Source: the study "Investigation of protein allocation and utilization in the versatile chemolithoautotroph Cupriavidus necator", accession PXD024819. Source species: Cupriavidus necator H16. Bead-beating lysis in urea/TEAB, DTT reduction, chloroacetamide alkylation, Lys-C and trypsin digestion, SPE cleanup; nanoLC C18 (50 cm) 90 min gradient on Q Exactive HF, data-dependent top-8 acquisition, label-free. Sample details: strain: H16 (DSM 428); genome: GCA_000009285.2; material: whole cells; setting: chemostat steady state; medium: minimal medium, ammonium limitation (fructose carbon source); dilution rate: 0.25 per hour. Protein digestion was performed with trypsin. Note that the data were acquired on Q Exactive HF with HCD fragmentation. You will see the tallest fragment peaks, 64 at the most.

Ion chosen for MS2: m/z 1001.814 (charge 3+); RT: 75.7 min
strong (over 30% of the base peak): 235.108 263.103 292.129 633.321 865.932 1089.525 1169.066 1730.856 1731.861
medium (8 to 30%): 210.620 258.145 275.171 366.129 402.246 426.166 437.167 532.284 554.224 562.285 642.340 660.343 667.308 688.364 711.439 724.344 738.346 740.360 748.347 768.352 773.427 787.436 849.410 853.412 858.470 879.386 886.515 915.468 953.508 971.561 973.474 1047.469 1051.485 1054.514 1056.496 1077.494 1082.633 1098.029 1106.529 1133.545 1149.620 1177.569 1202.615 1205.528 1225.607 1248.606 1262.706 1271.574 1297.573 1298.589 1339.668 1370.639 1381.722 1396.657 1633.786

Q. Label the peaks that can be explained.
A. 275.171 y2; 562.285 y5; 633.321 y6; 748.347 y7; 879.386 y8; 1089.525 y10; 1202.615 y11; 1339.668 y12; 1730.856 y15; 865.932 y15^2; 915.468 y16^2; 1054.514 y18^2; 1098.029 y19^2; 1133.545 y20^2; 1169.066 y21^2; 1225.607 y22^2; 263.103 b2; 426.166 b3; 554.224 b4; 667.308 b5; 738.346 b6; 258.145 y2-NH3; 235.108 a2; 292.129 internal YQ; 366.129 internal SYD; 437.167 internal ASYD; 642.340 internal PFFHL; 1731.861 y15 13C

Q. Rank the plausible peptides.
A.
  DFYQLAASYDVPFFHLPLMN(deam)ASAEQK, very high

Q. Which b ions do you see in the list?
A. b2, b3, b4, b5 and b6.